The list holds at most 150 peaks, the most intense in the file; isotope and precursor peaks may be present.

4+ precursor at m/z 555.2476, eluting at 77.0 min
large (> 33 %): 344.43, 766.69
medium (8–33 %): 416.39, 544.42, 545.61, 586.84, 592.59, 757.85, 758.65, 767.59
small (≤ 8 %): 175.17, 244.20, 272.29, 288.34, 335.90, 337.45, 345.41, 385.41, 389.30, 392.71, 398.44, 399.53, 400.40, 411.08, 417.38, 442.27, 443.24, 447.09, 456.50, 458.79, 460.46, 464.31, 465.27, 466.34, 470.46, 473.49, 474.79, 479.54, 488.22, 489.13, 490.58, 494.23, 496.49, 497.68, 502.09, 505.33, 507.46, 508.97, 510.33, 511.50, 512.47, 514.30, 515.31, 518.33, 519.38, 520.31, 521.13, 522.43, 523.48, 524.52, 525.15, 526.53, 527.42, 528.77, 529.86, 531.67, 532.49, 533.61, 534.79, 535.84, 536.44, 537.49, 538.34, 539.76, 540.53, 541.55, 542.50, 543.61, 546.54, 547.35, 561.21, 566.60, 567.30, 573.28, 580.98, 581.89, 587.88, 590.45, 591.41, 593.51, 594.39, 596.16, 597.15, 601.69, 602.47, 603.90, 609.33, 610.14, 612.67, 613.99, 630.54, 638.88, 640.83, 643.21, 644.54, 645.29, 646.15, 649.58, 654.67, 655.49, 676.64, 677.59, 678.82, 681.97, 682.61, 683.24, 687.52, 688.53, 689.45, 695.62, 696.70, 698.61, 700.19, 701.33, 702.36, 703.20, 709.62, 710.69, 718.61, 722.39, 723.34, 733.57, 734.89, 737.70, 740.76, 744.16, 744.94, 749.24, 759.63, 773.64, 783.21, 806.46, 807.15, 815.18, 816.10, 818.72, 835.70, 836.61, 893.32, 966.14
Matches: {"DGFKGDLC[Carbamidomethyl]EHEENPC[Propionamide]QLR": "70%"}
Precursor neutral mass: 2216.961 Da
Peak assignments: 288.34 = y2, 344.43 = y5 2+, 416.39 = y3, 417.38 = y3 iso1, 505.33 = b5, 590.45 = y4, 591.41 = y4 iso1, 687.52 = y5, 688.53 = y5 iso1, 709.62 = b12 2+, 766.69 = b13 2+, 815.18 = b14 2+

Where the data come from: Sample species: Homo sapiens. 100 µg protein extract separated on 10% SDS-PAGE; each lane cut into 22 bands, in-gel trypsin digestion; label-free LC-MS/MS on LTQ or LTQ Orbitrap Velos. Recorded for this sample: material: carotid atherosclerotic plaque tissue; clinical group: carotid atherosclerosis; method: SDS-PAGE in-gel tryptic digest, label-free LC-MS/MS; fraction: gel band 3. The protease used was trypsin. Note that fragmentation was by CID. Fragment masses are of low resolution, good to about 0.5 m/z.